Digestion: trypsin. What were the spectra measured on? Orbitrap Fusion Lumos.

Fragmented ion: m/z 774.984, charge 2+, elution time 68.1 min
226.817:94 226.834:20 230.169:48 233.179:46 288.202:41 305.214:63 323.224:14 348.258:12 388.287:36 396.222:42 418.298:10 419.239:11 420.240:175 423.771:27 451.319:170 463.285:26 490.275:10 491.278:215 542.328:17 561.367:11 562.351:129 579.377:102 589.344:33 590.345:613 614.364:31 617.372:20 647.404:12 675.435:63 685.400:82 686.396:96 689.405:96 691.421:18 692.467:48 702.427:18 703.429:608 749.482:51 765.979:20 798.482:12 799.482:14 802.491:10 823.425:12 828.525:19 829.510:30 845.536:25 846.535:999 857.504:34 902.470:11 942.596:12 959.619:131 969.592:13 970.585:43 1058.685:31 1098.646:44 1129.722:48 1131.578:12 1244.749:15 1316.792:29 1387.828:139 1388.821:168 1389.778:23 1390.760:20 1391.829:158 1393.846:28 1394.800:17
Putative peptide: [TMTpro]-DAVIPGLQK[TMTpro] (0.50); else [TMTpro]-DAVIPGIQK[TMTpro] (0.50)
Neutral mass: 1547.953 Da
Fragment ions (top candidate):
226.817 94 ?
226.834 20 ?
230.169 48 ?
233.179 46 ?
288.202 41 ?
305.214 63 tag ion
323.224 14 ?
348.258 12 ?
388.287 36 ?
396.222 42 int. PGLQ
418.298 10 ?
419.239 11 ?
420.240 175 b1+
423.771 27 y5++
451.319 170 y1+
463.285 26 a2+
490.275 10 ?
491.278 215 b2+
542.328 17 ?
561.367 11 y2-H2O+
562.351 129 a3+
579.377 102 y2+
589.344 33 ?
590.345 613 b3+
614.364 31 ?
617.372 20 ?
647.404 12 ?
675.435 63 y3-NH3+
685.400 82 ?
686.396 96 ?
689.405 96 ?
691.421 18 ?
692.467 48 y3+
702.427 18 ?
703.429 608 b4+
749.482 51 y4+
765.979 20 p-H2O++
798.482 12 ?
799.482 14 ?
802.491 10 ?
823.425 12 ?
828.525 19 ?
829.510 30 y5-NH3+
845.536 25 ?
846.535 999 y5+
857.504 34 b6+
902.470 11 ?
942.596 12 y6-NH3+
959.619 131 y6+
969.592 13 ?
970.585 43 b7+
1058.685 31 y7+
1098.646 44 b8+
1129.722 48 y8+
1131.578 12 ?
1244.749 15 ?
1316.792 29 ?
1387.828 139 ?
1388.821 168 ?
1389.778 23 ?
1390.760 20 ?
1391.829 158 ?
1393.846 28 ?
1394.800 17 ?